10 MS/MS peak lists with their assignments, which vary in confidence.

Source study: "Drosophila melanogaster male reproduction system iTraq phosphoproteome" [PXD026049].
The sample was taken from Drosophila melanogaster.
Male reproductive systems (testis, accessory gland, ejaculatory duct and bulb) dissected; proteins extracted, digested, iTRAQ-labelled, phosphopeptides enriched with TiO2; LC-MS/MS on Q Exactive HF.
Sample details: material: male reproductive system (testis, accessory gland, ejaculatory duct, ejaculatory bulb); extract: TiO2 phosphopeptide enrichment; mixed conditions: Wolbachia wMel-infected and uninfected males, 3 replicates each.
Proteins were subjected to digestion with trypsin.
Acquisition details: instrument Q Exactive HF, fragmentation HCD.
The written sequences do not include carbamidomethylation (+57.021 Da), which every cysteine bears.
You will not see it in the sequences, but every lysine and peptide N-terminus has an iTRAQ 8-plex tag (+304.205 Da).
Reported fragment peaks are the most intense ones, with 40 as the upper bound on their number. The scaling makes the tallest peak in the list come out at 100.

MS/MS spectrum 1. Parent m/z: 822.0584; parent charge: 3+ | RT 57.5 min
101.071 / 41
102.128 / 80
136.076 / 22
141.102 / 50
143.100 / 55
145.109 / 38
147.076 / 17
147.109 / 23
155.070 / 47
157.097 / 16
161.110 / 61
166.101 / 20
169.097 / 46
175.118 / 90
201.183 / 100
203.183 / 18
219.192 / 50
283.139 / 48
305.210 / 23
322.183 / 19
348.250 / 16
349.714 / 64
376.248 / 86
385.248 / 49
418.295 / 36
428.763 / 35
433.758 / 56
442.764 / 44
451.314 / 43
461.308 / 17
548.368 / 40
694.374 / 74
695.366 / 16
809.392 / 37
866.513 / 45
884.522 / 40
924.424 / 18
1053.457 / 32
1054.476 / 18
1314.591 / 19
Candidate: RAPS[+79.9663]VSPANFEDDQMLFR
Probability: 0.70
Competing matches: RAPSVS[+79.9663]PANFEDDQMLFR (0.30)
Peak annotations for the first candidate:
* 175.118 = y1 +R
* 322.183 = y2 +F
* 694.374 = y5 +QML
* 809.392 = y6 +D
* 924.424 = y7 +D
* 1053.457 = y8 +E
* 1314.591 = y10 +NF
* 461.308 = b1 +R
* 349.714 = b4-98(2+)
* 884.522 = b6-98
* 442.764 = b6-98(2+)
* 283.139 = internal PAN
* 101.071 = imm Q
* 305.210 = whole tag

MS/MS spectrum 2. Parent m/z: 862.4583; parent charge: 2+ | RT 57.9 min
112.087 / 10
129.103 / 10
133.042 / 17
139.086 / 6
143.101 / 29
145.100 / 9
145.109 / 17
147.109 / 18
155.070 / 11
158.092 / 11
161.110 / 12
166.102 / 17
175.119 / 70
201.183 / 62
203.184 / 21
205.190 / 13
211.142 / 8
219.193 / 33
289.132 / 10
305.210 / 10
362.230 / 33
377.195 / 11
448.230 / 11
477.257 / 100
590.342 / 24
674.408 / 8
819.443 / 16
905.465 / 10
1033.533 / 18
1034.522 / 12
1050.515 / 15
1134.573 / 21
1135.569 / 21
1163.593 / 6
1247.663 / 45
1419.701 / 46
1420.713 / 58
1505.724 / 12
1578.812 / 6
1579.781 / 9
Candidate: GDLTGAACILAAMR
Probability: 0.99
Competing matches: none
Modifications: only the fixed ones
Monoisotopic mass: 1722.9064 Da
Precursor error: -2.5 ppm
Protein: Cytosol aminopeptidase (S-Lap3, Q961W5)
Organism: Drosophila melanogaster
Peak annotations:
* 175.119 = y1 +R
* 377.195 = y3 +AM
* 448.230 = y4 +A
* 674.408 = y6 +IL
* 905.465 = y8 +AC
* 1033.533 = y10 +GA
* 1134.573 = y11 +T
* 1247.663 = y12 +L
* 362.230 = b1 +G
* 477.257 = b2 +D
* 590.342 = b3 +L
* 819.443 = b6 +TGA
* 1050.515 = b8 +AC
* 1163.593 = b9 +I
* 158.092 = y1-17
* 289.132 = y2-17
* 112.087 = imm R-17
* 133.042 = imm C(cam)
* 305.210 = whole tag
* 1135.569 = y11 M+1

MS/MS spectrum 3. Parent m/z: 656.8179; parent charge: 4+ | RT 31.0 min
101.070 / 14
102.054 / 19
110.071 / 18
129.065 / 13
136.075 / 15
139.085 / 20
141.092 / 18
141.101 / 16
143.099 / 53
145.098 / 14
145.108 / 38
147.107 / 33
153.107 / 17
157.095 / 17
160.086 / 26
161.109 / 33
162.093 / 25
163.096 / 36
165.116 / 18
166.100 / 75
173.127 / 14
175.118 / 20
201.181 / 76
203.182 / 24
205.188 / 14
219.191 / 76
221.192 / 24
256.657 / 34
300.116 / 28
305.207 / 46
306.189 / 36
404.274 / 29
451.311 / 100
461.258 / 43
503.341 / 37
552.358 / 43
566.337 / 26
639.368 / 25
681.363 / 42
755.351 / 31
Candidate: SS[+79.9663]PVPSDAGSTASAGSSIDDK
Probability: 0.80
Competing matches: S[+79.9663]SPVPSDAGSTASAGSSIDDK (0.10)
Peak annotations for the first candidate:
* 451.311 = y1 +K
* 566.337 = y2 +D
* 681.363 = y3 +D
* 755.351 = b4
* 461.258 = b2-98

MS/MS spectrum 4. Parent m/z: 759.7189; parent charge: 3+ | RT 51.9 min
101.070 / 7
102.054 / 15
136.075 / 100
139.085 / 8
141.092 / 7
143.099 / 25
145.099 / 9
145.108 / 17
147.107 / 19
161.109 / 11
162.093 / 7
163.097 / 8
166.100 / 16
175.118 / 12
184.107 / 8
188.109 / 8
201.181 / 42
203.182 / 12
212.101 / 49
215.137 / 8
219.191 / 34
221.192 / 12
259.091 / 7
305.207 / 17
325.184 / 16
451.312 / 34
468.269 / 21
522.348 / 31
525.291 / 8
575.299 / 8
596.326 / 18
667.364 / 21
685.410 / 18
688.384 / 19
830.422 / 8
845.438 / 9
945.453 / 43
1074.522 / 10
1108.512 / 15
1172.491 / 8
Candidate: YGAAYDYPNLCYAK
Probability: 0.99
Competing matches: none
Modifications: only the fixed ones
Monoisotopic mass: 2276.1397 Da
Precursor error: -2.1 ppm
Peak annotations:
* 451.312 = y1 +K
* 522.348 = y2 +A
* 685.410 = y3 +Y
* 845.438 = y4 +C
* 468.269 = b1 +Y
* 525.291 = b2 +G
* 596.326 = b3 +A
* 667.364 = b4 +A
* 830.422 = b5 +Y
* 945.453 = b6 +D
* 1108.512 = b7 +Y
* 184.107 = internal PN-28
* 212.101 = internal PN
* 325.184 = internal PNL
* 136.075 = imm Y
* 305.207 = whole tag

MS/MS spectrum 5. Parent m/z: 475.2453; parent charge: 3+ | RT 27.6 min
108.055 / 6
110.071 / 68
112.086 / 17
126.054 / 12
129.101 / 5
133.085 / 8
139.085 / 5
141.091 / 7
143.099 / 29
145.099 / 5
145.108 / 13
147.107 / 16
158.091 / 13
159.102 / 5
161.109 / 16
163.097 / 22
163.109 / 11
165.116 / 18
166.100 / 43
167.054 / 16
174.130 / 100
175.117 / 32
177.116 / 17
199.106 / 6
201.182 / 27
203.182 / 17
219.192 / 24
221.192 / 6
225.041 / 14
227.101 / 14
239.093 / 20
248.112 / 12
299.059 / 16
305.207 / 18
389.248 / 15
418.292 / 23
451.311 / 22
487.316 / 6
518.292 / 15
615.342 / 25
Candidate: LS[+79.9663]SHPELTR
Probability: 0.60
Competing matches: LSS[+79.9663]HPELTR (0.40)
Protein: RH23644p (Dmel\CG7084, Q9VD40)
Organism: Drosophila melanogaster
Peak annotations for the first candidate:
* 175.117 = y1 +R
* 389.248 = y3 +LT
* 518.292 = y4 +E
* 615.342 = y5 +P
* 418.292 = b1 +L
* 158.091 = y1-17
* 487.316 = b2-98
* 110.071 = imm H
* 112.086 = imm R-17

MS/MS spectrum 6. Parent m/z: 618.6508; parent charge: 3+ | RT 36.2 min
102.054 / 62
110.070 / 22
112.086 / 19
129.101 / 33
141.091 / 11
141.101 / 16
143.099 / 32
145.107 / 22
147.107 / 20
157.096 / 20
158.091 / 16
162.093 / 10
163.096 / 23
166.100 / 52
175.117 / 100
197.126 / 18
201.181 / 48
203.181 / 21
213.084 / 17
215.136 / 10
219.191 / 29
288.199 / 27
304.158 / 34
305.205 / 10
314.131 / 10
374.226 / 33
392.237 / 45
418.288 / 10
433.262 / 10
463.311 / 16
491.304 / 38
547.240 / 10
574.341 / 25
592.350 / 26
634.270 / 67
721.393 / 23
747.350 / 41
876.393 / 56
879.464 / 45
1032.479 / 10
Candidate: SVTETGVELSNEER
Probability: 0.99
Competing matches: none
Modifications: only the fixed ones
Monoisotopic mass: 1852.9321 Da
Precursor error: -0.8 ppm
Peak annotations:
* 175.117 = y1 +R
* 304.158 = y2 +E
* 547.240 = y4 +NE
* 634.270 = y5 +S
* 747.350 = y6 +L
* 876.393 = y7 +E
* 1032.479 = y9 +GV
* 392.237 = b1 +S
* 491.304 = b2 +V
* 592.350 = b3 +T
* 721.393 = b4 +E
* 879.464 = b6 +TG
* 158.091 = y1-17
* 574.341 = b3-18
* 463.311 = a2
* 129.101 = internal GV-28
* 157.096 = internal GV
* 102.054 = imm E
* 112.086 = imm R-17

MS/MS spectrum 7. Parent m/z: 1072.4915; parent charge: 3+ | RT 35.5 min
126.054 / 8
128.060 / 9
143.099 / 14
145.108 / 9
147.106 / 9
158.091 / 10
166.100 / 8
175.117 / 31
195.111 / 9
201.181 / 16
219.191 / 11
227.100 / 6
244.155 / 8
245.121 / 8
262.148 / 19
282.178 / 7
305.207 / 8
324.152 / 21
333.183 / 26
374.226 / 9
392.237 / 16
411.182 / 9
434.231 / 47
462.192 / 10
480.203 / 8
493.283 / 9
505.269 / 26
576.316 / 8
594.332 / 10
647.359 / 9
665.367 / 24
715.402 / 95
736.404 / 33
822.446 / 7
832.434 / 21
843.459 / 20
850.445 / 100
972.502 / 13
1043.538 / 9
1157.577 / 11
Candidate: STTAANPPES[+79.9663]SVSSNEDNAEQPLATASR
Probability: 0.35
Competing matches: STTAANPPESS[+79.9663]VSSNEDNAEQPLATASR (0.30); STTAANPPESSVSS[+79.9663]NEDNAEQPLATASR (0.20); STTAANPPESSVS[+79.9663]SNEDNAEQPLATASR (0.20)
Protein: GEO11551p1 (Dmel\CG13010, Q9VXD2)
Organism: Drosophila melanogaster
Peak annotations for the first candidate:
* 175.117 = y1 +R
* 262.148 = y2 +S
* 333.183 = y3 +A
* 434.231 = y4 +T
* 505.269 = y5 +A
* 715.402 = y7 +PL
* 843.459 = y8 +Q
* 972.502 = y9 +E
* 1043.538 = y10 +A
* 1157.577 = y11 +N
* 392.237 = b1 +S
* 493.283 = b2 +T
* 594.332 = b3 +T
* 665.367 = b4 +A
* 736.404 = b5 +A
* 850.445 = b6 +N
* 158.091 = y1-17
* 245.121 = y2-17
* 576.316 = b3-18
* 647.359 = b4-18
* 832.434 = b6-18
* 195.111 = internal PP
* 227.100 = internal PE
* 282.178 = internal PLA
* 324.152 = internal PPE
* 305.207 = whole tag

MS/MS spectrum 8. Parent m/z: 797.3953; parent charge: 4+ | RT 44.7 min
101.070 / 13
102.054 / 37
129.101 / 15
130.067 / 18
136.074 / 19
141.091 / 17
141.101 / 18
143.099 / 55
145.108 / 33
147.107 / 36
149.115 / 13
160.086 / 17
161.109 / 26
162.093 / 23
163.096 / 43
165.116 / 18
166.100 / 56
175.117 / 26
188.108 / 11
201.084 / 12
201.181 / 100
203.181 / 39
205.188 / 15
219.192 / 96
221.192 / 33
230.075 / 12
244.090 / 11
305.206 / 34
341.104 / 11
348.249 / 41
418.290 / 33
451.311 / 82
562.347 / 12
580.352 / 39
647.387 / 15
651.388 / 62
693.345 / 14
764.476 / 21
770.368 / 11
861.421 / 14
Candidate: ICDKDDDS[+79.9663]LSVENNELAEK
Probability: 0.75
Competing matches: ICDKDDDSLS[+79.9663]VENNELAEK (0.15)
Protein: GEO11767p1 (Sfp53D, Q6IGA5)
Organism: Drosophila melanogaster
Peak annotations for the first candidate:
* 451.311 = y1 +K
* 580.352 = y2 +E
* 651.388 = y3 +A
* 764.476 = y4 +L
* 418.290 = b1 +I
* 693.345 = b3 +CD
* 562.347 = y2-18
* 770.368 = b8-98(2+)
* 102.054 = imm E
* 305.206 = whole tag

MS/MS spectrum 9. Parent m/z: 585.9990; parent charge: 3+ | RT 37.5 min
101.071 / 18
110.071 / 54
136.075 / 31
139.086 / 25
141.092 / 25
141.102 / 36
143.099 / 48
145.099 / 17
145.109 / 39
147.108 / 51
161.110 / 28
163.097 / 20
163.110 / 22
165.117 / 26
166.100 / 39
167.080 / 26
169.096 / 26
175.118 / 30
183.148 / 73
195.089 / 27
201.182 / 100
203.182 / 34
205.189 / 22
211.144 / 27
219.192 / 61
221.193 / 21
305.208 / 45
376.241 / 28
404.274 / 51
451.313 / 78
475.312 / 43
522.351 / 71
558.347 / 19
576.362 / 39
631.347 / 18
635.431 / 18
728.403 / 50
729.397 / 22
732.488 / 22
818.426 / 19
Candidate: VATPS[+79.9663]PSPLAK
Probability: 0.55
Competing matches: VATPSPS[+79.9663]PLAK (0.45)
Protein: ADD domain-containing protein 1, isoform A (ADD1, A1Z8R2)
Organism: Drosophila melanogaster
Peak annotations for the first candidate:
* 451.313 = y1 +K
* 522.351 = y2 +A
* 635.431 = y3 +L
* 732.488 = y4 +P
* 404.274 = b1 +V
* 475.312 = b2 +A
* 576.362 = b3 +T
* 558.347 = b3-18
* 305.208 = whole tag

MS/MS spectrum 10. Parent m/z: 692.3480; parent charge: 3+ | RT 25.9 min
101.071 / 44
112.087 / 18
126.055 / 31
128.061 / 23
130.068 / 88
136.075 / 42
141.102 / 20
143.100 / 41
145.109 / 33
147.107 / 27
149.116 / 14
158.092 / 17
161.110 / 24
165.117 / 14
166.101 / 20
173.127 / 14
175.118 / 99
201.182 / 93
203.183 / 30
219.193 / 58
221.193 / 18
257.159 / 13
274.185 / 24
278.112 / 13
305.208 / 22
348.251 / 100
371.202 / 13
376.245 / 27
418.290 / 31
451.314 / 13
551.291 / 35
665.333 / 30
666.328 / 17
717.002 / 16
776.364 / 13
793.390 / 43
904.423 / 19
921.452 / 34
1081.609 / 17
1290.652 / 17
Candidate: ARSS[+79.9663]PASLQQNYNVR
Probability: 0.50
Competing matches: ARSSPAS[+79.9663]LQQNYNVR (0.30); ARS[+79.9663]SPASLQQNYNVR (0.15)
Protein: Transcriptional coactivator yorkie (yki, Q45VV3)
Organism: Drosophila melanogaster
Peak annotations for the first candidate:
* 175.118 = y1 +R
* 274.185 = y2 +V
* 551.291 = y4 +YN
* 665.333 = y5 +N
* 793.390 = y6 +Q
* 921.452 = y7 +Q
* 376.245 = b1 +A
* 158.092 = y1-17
* 257.159 = y2-17
* 371.202 = y3-17
* 776.364 = y6-17
* 904.423 = y7-17
* 348.251 = a1
* 278.112 = internal NY
* 101.071 = imm Q
* 112.087 = imm R-17
* 136.075 = imm Y